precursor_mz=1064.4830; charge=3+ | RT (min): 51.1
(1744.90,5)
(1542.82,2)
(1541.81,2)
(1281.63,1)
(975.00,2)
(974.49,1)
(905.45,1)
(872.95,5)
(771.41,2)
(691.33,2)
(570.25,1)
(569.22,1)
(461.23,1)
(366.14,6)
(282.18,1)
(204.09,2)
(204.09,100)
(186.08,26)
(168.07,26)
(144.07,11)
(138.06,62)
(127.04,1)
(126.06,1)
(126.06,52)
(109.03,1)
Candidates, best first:
  IPAINQTITEANEK, glycosylated (about 1648 Da of glycan, composition uncertain), taking the precursor as the M+2 isotope peak - very likely, 90%
Assigned peaks: 138.06 = ox HexNAc fragment; 144.07 = ox HexNAc fragment; 168.07 = ox HexNAc-2H2O; 186.08 = ox HexNAc-H2O; 204.09 = ox HexNAc; 282.18 = b3+; 366.14 = ox HexHexNAc; 461.23 = y4+; 691.33 = y6+; 771.41 = Y0++; 872.95 = Y1++; 905.45 = y8+; 974.49 = Y2++; 975.00 = Y2++ M+1; 1541.81 = Y0+; 1542.82 = Y0+ M+1; 1744.90 = Y1+

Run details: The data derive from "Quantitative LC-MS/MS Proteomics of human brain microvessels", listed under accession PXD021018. The analysed material came from Homo sapiens. Brain microvessel protein solubilised with sodium deoxycholate, FASP digestion with Lys-C and trypsin, C18 desalting; 180 min reversed-phase gradient on UltiMate 3000 nanoLC coupled to Q Exactive HF, positive mode data-dependent acquisition. Sample details: material: brain microvessels; extract: tryptic peptides (FASP). Enzymatic digestion was performed using trypsin. The instrument in this experiment was Q Exactive HF; ions were fragmented by HCD.